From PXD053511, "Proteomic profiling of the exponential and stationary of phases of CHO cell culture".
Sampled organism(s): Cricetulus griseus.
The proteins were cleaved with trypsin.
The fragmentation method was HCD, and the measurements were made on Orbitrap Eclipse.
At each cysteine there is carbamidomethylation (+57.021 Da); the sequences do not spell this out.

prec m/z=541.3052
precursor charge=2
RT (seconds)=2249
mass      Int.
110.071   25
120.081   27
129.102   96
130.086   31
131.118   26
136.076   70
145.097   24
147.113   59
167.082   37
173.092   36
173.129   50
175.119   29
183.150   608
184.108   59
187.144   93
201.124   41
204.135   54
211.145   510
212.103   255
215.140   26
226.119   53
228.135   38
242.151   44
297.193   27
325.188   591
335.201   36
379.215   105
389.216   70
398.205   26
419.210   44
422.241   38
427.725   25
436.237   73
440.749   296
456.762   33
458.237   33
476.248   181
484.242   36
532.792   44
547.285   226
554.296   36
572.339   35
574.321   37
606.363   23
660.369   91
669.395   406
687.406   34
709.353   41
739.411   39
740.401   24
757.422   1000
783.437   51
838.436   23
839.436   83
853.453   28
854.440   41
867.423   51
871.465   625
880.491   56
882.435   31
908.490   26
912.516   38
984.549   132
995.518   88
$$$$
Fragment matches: y8 (757.422), y9 (871.465), a2 (183.150), b3 (325.188), b2 (211.145), NP internal (212.103), y6 (547.285), y5 (476.248), y10 (984.549), y8^2 (379.215), y1-18 (129.102), y7 (660.369), y9^2 (436.237), y4 (389.216), y1 (147.113), NP-28 internal (184.108), y2 (204.135), prec-17^2 (532.792), y9-17 (854.440), y8-18 (739.411), b4 (422.241), LN internal (228.135), PLASGQ internal (554.296), y5-18 (458.237), y1-17 (130.086), y9-18 (853.453), a3 (297.193), y9-17^2 (427.725), y8-17 (740.401), b6 (606.363)
Leading candidate: PLNPLASGQGK (prob. 90%)
Theoretical neutral mass: 1080.5928 Da
Precursor mass error: +2.9 ppm
Matched intensity: 72%
Stretches of unproven order: G8-Q9